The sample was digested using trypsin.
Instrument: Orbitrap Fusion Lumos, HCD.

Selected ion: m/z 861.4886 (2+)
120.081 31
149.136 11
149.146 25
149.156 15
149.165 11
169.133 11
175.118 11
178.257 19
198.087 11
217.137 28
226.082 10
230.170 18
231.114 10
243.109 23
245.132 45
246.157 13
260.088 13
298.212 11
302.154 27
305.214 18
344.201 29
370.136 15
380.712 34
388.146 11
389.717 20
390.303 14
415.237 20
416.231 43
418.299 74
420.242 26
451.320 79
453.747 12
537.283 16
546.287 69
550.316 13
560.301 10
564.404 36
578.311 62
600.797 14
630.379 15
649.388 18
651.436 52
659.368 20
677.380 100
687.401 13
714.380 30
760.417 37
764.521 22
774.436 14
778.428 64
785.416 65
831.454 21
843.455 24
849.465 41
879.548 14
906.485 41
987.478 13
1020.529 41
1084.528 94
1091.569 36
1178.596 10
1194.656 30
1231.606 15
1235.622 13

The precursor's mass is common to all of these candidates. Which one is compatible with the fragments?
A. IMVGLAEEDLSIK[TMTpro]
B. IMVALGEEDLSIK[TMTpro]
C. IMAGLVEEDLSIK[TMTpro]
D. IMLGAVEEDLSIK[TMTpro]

B, namely IMVALGEEDLSIK[TMTpro].

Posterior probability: 0.99
Interpreted peaks:
  451.320 y1 +K[TMTpro]
  564.404 y2 +I
  651.436 y3 +S
  764.521 y4 +L
  879.548 y5 +D
  1194.656 y8 +GEE
  245.132 b2 +IM
  344.201 b3 +V
  415.237 b4 +A
  714.380 b7 +LGE
  217.137 a2
  302.154 internal MVA
  305.214 cleaved tag